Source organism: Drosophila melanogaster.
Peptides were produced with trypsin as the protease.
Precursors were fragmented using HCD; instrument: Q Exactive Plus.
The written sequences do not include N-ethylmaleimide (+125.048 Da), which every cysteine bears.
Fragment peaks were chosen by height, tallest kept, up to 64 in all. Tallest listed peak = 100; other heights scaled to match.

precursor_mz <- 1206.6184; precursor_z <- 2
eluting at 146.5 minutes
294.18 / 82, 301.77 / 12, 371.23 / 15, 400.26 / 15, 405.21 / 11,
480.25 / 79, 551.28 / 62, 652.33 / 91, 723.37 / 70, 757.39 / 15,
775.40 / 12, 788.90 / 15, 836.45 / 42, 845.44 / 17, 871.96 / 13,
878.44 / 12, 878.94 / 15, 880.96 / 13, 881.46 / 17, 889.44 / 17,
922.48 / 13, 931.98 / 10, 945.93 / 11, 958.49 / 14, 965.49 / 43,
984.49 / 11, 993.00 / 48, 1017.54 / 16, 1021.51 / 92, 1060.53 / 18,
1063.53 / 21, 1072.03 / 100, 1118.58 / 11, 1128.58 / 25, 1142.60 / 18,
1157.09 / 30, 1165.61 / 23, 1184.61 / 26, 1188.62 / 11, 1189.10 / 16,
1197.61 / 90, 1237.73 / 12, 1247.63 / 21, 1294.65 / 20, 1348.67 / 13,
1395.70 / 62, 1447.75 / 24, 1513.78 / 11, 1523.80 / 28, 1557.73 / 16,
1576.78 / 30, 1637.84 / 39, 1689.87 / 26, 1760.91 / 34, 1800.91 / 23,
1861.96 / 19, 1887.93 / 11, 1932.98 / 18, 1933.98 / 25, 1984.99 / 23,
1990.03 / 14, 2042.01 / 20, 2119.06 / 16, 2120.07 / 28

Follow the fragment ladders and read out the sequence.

In neutral form, the 2+ precursor at m/z 1206.6184 has a mass of 2411.222 Da.

For the y series, read from the C-terminus and start from water plus a proton (19.018):
y2 294.18: +275.16 = possibly F + K (order not shown)
y(n) 480.25: +186.07 = possibly W, or A + D, or E + G (order not shown)
y(n) 551.28: +71.03 = A
y(n) 652.33: +101.05 = T
y(n) 723.37: +71.04 = A
y(n) 836.45: +113.08 = L/I
y(n) 965.49: +129.04 = E
y(n) 1165.61: +200.12 = possibly L/I + S, or T + V (order not shown)
y(n) 1294.65: +129.04 = E
y(n) 1395.70: +101.05 = T
y(n) 1523.80: +128.10 = K
y(n) 1637.84: +114.04 = N
y(n) 1800.91: +163.07 = Y
y(n) 1887.93: +87.02 = S
y(n) 1984.99: +97.06 = P
y(n) 2042.01: +57.02 = G
Final y -> MH+: 370.22 = a gap (residues unknown)

b ions in order from the N-terminus, measured from a proton (1.007):
b(n) 371.23: +370.22 = a gap (residues unknown)
b(n) 775.40: +404.17 = a gap (residues unknown)
b(n) 889.44: +114.04 = N
b(n) 1017.54: +128.10 = K
b(n) 1118.58: +101.04 = T
b(n) 1247.63: +129.05 = E
b(n) 1348.67: +101.04 = T
b(n) 1447.75: +99.08 = V
b(n) 1576.78: +129.03 = E
b(n) 1689.87: +113.09 = L/I
b(n) 1760.91: +71.04 = A
b(n) 1861.96: +101.05 = T
b(n) 1932.98: +71.02 = A
b(n) 2119.06: +186.08 = possibly W, or A + D, or E + G (order not shown)
What is left from the last b ion to MH+ less water: 275.16 = possibly F + K (order not shown)

Together the steps give [gap 370.22]GPSYNKTETVELATA[gap 186.08][gap 275.16], with each open stretch written as its mass. Any L could be I.

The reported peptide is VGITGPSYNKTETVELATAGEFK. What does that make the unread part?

370.22 = VGIT (calculated 370.222)
186.08 = GE (calculated 186.064)
275.16 = FK (calculated 275.163)
Whole peptide: calculated 2411.222 Da, measured 2411.222.

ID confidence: almost certain, 99%
Matched peaks: [(1072.03, "y20++"), (1021.51, "y19++"), (652.33, "y6"), (1197.61, "prec-H2O++"), (294.18, "y2"), (480.25, "y4"), (723.37, "y7"), (551.28, "y5"), (1395.70, "y13"), (993.00, "y18++"), (965.49, "y9"), (836.45, "y8"), (1637.84, "y15"), (1760.91, "b17"), (1157.09, "y22++"), (1576.78, "b15"), (2120.07, "b21 iso1"), (1523.80, "y14"), (1689.87, "b16"), (1128.58, "y21++"), (1933.98, "b19 iso1"), (1447.75, "b14"), (1984.99, "y18"), (1800.91, "y16"), (1165.61, "y11"), (1247.63, "b12"), (1063.53, "y20-NH3++"), (2042.01, "y19"), (1294.65, "y12"), (1861.96, "b18"), (1932.98, "b19"), (889.44, "b9"), (845.44, "b16++"), (881.46, "b17++ iso1"), (2119.06, "b21"), (1017.54, "b10"), (371.23, "b4"), (757.39, "b8-H2O"), (788.90, "b15++"), (958.49, "b19-NH3++"), (871.96, "b17-H2O++"), (880.96, "b17++"), (1348.67, "b13"), (922.48, "b18-H2O++"), (775.40, "b8"), (1118.58, "b11"), (1887.93, "y17"), (405.21, "y3-H2O"), (984.49, "y18-NH3++")]